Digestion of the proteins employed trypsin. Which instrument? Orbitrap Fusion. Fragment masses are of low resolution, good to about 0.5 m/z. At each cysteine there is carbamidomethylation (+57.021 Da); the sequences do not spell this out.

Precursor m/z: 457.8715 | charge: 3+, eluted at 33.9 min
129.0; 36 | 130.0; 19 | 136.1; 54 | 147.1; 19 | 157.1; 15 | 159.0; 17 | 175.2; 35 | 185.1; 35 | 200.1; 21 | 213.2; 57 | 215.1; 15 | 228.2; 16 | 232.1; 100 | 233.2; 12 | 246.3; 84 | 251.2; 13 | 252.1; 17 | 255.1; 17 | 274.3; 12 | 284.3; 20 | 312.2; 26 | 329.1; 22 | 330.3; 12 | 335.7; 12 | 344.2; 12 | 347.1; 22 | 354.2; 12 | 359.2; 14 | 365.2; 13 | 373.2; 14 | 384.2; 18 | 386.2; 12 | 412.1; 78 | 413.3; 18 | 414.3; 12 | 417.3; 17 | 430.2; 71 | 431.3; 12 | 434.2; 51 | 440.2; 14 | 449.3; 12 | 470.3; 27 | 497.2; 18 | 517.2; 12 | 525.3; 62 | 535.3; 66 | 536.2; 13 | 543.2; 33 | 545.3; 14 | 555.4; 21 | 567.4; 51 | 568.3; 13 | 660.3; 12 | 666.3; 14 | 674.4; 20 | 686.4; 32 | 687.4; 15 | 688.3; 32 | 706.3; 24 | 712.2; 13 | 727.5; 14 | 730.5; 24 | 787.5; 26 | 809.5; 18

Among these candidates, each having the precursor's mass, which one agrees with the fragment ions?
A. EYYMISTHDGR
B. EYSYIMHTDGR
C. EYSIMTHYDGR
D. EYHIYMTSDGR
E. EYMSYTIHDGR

D, that is, EYHIYMTSDGR. The counts of b and y ions that match are 4 for A, 6 for B, 6 for C, 9 for D and 5 for E.

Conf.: 99%
Labelled peaks:
* 175.2 = y1+
* 232.1 = y2+
* 347.1 = y3+
* 434.2 = y4+
* 535.3 = y5+
* 666.3 = y6+
* 430.2 = b3+
* 543.2 = b4+
* 706.3 = b5+
* 157.1 = y1-H2O+
* 215.1 = y2-NH3+
* 412.1 = b3-H2O+
* 525.3 = b4-H2O+
* 136.1 = imm Y
* 413.3 = b3-H2O+ 13C
* 431.3 = b3+ 13C
* 536.2 = y5+ 13C